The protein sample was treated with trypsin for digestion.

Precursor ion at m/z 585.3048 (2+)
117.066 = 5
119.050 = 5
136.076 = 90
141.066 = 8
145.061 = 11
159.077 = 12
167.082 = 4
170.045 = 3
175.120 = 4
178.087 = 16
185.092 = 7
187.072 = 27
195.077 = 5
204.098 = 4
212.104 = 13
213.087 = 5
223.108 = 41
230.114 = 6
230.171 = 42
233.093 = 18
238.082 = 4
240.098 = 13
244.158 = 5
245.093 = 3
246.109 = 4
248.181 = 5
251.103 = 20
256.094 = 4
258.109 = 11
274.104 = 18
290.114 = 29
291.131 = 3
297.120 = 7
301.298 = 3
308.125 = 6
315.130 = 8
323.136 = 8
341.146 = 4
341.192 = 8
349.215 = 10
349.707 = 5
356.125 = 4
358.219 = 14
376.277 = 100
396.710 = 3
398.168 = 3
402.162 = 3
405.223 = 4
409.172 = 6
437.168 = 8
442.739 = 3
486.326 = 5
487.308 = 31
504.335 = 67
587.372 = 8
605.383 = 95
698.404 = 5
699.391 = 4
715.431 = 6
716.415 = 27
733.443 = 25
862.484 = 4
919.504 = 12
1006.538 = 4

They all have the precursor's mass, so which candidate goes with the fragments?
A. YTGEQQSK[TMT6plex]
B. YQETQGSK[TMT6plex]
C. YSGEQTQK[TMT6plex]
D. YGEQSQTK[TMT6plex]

Pick C, YSGEQTQK[TMT6plex].

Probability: 99%
Annotated peaks:
- 376.277: y(1) +K[TMT6plex]
- 504.335: y(2) +Q
- 605.383: y(3) +T
- 733.443: y(4) +Q
- 862.484: y(5) +E
- 919.504: y(6) +G
- 1006.538: y(7) +S
- 251.103: b(2) +YS
- 308.125: b(3) +G
- 437.168: b(4) +E
- 486.326: y(2)-H2O
- 487.308: y(2)-NH3
- 587.372: y(3)-H2O
- 715.431: y(4)-H2O
- 716.415: y(4)-NH3
- 358.219: y(4)-H2O++
- 233.093: b(2)-H2O
- 290.114: b(3)-H2O
- 223.108: a(2)
- 409.172: a(4)
- 117.066: internal SG-CO
- 145.061: internal SG
- 159.077: internal GE-CO
- 187.072: internal GE
- 212.104: internal QT-H2O
- 230.114: internal QT
- 240.098: internal EQ-H2O
- 256.094: internal SGE-H2O
- 258.109: internal EQ
- 274.104: internal SGE
- 297.120: internal GEQ-H2O
- 315.130: internal GEQ
- 402.162: internal SGEQ
- 136.076: imm. Y
- 230.171: intact tag